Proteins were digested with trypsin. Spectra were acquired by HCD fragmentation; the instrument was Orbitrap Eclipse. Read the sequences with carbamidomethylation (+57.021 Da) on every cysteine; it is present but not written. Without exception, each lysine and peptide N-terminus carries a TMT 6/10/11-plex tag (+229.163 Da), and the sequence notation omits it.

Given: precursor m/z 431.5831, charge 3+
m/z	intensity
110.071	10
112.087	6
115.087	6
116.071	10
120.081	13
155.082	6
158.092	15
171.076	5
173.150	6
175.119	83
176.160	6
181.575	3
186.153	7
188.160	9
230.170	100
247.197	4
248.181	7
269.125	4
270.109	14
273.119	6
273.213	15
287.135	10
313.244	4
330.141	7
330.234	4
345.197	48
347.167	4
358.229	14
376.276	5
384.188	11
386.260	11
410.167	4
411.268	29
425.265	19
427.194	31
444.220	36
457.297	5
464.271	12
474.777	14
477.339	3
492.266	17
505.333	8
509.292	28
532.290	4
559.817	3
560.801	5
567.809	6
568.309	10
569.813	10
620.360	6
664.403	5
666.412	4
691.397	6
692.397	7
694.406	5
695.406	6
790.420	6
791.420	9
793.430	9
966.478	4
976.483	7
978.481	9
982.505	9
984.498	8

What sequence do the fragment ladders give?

With a charge of 3+, the precursor at m/z 431.5831 amounts to 1291.727 Da as a neutral molecule.

With water plus a proton (19.018) as the starting point, the y ladder from the C-terminus reads:
y1 175.119: +156.101 = R
y3 347.167: +172.048 = a gap that fits D + G (order open)
y4 444.220: +97.053 = P
MH+ - last y ion: 848.51 = a gap of unknown composition

Reading from the N-terminal end, the b series starts at a proton (1.007):
b1 345.197: +344.190 = D with the terminal +229.16
b2 492.266: +147.069 = F

From b 492.266, y 444.220 and the neutral mass: 357.26 = K(+229.16)

What the steps support is DFKP(172.048 Da)R; they leave the rest open.

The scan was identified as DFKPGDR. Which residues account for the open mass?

GD accounts for the 172.048 gap (calc. 172.048).
Calculated mass 1291.729 Da; observed 1291.727 Da.

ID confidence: 99%
Fragment ions:
ion	m/z
Imm-R-NH3	112.087
Imm-F	120.081
y1-NH3	158.092
y1	175.119
cleaved tag	230.170
internal-PGD	270.109
y2-NH3	273.119
y3-NH3	330.141
b1	345.197
y3	347.167
b3²⁺	425.265
y4-NH3	427.194
y4	444.220
a2	464.271
y6²⁺	474.777
b2	492.266
b6²⁺	559.817